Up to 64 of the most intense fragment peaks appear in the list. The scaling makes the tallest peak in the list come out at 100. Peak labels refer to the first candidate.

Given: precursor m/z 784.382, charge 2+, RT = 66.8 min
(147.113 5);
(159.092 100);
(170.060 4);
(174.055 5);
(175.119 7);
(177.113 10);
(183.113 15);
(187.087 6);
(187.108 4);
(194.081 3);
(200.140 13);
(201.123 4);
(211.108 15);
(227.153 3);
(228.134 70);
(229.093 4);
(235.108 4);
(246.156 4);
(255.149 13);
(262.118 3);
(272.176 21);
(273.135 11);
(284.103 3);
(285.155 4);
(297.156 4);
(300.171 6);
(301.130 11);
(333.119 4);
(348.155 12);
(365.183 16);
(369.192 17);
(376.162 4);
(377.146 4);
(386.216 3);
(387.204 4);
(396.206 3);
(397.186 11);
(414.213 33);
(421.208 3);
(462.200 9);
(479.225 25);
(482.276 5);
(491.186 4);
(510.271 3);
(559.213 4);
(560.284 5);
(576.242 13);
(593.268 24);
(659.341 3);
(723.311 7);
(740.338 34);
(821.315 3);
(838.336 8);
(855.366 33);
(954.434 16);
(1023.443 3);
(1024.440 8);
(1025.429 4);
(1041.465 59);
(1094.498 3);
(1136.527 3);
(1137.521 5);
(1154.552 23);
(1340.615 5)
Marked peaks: {"147.113": "y1", "159.092": "imm. W", "183.113": "int LS-H2O", "187.108": "int SV", "200.140": "a2", "201.123": "int LS", "211.108": "b2-NH3", "228.134": "b2", "229.093": "int NN", "262.118": "int FN", "272.176": "int WL-CO", "273.135": "int NW-CO", "300.171": "int WL", "301.130": "int NW", "333.119": "int NW[Dioxidation]", "348.155": "y2-NH3", "365.183": "y2", "369.192": "int WLS-H2O", "376.162": "int FNN", "377.146": "int DFN", "386.216": "a3", "387.204": "int WLS", "396.206": "b3-H2O", "397.186": "b3-NH3", "414.213": "b3", "462.200": "y3-NH3", "479.225": "y3", "491.186": "int DFNN", "510.271": "b4-NH3", "576.242": "y4-NH3", "593.268": "y4", "723.311": "y5-NH3", "740.338": "y5", "838.336": "y6-NH3", "855.366": "y6", "954.434": "y7", "1024.440": "y8-NH3", "1041.465": "y8", "1137.521": "y9-NH3", "1154.552": "y9"}
Possible peptides:
1. LNWLSVDFNNW[Dioxidation]K, strong
Molecular formula: C73H102N18O21
Bond coverage: 10 of 11
Taxon: Homo sapiens
Order not fixed by the main ion series: L1-N2

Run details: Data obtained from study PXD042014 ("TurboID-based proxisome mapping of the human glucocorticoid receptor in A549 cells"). Organism of origin: Homo sapiens. Conditions of this sample: strain: A549; material: cells; extract: streptavidin pull-down of biotinylated proteins. Peptides were generated by digestion with trypsin. Peptides were fragmented with HCD and the spectra were recorded on Q Exactive HF.